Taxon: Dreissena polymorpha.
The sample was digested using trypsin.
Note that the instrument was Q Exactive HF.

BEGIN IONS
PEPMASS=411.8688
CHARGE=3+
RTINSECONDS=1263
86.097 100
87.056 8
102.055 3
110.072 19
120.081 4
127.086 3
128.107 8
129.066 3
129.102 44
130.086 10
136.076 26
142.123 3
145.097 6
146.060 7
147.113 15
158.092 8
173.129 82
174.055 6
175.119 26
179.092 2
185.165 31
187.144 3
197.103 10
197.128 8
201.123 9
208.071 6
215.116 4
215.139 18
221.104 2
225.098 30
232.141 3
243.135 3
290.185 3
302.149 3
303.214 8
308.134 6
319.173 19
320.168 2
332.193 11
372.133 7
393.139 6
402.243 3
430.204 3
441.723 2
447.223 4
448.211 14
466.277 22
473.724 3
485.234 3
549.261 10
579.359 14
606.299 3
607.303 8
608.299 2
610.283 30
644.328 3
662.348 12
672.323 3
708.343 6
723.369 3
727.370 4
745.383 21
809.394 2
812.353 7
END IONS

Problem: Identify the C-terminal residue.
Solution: R, arginine.

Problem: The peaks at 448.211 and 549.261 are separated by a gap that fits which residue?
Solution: Gap of 101.050 observed, consistent with residue mass 101.048 for threonine (T).

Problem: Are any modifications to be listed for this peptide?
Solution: Yes, the peptide is modified: oxidation on M5.

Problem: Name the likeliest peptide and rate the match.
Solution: SLSHM[Oxidation]LTESGR
Assignment confidence: high, 99%

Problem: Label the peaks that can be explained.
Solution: Imm-L/I (86.097), a2 (173.129), internal SH (225.098), y1 (175.119), y7-CH4SO (745.383), Imm-H (110.072), y3 (319.173), internal LT (215.139), y4 (448.211), y6 (662.348), y5 (549.261), internal SH-CO (197.103), b2 (201.123), y1-NH3 (158.092), internal LT-H2O (197.128), internal SHM[Oxidation] (372.133), y2-NH3 (215.116), Imm-E (102.055), internal LT-CO (187.144), y2 (232.141), y4-H2O (430.204), y8^2+ (473.724), y3-NH3 (302.149), y8-CH4SO^2+ (441.723)
Probably mixed in: VIYDNAK (2+), giving y1 (147.113), y3 (332.193), y4 (447.223), y5 (610.283), y6 (723.369)